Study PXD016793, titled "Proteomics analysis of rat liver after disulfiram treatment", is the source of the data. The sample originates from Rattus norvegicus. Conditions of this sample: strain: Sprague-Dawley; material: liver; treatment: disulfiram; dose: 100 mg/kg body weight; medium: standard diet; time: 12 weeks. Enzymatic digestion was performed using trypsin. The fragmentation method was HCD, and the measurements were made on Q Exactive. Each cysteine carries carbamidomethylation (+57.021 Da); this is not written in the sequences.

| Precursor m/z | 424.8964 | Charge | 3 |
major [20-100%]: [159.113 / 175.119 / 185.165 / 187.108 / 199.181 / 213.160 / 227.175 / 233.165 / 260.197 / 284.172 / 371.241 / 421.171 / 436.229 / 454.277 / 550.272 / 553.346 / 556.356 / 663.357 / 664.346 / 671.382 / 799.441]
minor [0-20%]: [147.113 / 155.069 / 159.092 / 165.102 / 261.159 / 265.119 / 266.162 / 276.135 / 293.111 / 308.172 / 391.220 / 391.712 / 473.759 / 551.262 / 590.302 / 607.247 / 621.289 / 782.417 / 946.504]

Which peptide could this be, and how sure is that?
* YEQWIVAVHK [99%]

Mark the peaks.
  147.113 y1
  159.092 Imm-W
  265.119 a2
  266.162 y2-18
  284.172 y2
  293.111 b2
  421.171 b3
  454.277 y4
  553.346 y5
  607.247 b4